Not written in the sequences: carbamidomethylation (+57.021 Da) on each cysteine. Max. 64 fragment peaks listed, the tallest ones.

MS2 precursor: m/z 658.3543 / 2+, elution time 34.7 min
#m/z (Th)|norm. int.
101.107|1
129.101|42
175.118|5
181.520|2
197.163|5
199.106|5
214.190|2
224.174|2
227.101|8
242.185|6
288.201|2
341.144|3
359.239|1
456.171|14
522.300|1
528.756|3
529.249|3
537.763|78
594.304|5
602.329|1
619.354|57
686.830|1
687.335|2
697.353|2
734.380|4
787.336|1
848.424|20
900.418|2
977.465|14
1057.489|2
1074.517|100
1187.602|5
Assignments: a1 = 101.107, y1 = 175.118, int(PE-CO) = 199.106, a2 = 214.190, b2-H2O = 224.174, int(PE) = 227.101, b2 = 242.185, y2 = 288.201, int(PEN) = 341.144, y3 = 359.239, int(PEND) = 456.171, y4 = 522.300, y9-H2O++ = 528.756, y9-NH3++ = 529.249, y9++ = 537.763, y10++ = 594.304, y5-NH3 = 602.329, y5 = 619.354, b6 = 697.353, y6 = 734.380, y7 = 848.424, y8 = 977.465, y9-NH3 = 1057.489, y9 = 1074.517, y10 = 1187.602
ID: KIPENDPYALR
Conf.: high
Modifications: none | Formula: C59H94N16O18 | Error: +0.6 ppm | Explained intensity: 86% | Cleavages seen: 10 of 10 | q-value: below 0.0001 | Protein's organism: Toxoplasma gondii | Neutral mass: 1314.694 Da | Order taken from the database: none

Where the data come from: The sample analysed here came from Toxoplasma gondii ME49. Experimental condition: strain: ME49; extract: in-gel tryptic digest. Proteins were digested with trypsin. The mass spectrometer used for acquisition was Orbitrap Eclipse.